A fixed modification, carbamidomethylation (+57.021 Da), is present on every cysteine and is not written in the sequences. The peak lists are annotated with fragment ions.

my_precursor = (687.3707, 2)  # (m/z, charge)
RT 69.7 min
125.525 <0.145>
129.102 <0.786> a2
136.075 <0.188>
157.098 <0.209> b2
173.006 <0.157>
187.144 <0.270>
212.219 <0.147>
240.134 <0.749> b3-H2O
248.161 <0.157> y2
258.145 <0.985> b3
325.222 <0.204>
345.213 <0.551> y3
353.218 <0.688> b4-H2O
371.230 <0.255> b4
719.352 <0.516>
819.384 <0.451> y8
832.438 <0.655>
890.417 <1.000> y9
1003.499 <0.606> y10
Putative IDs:
1. GVTIIASGSDQPTK [90%]
PTMs: none
Error: +5.1 ppm
Bonds covered: 7 of 13
Stretches of unproven order: G1-V2, S7-Q11, T13-K14

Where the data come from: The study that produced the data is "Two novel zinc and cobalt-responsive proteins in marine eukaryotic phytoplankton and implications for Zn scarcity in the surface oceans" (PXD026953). Sample conditions: organism: Thalassiosira pseudonana; strain: CCMP1335; material: whole cells; treatment: zinc added (no cobalt); time: log phase; medium: EDTA-buffered trace metal seawater medium. Digested with trypsin. The mass spectrometer was Q Exactive.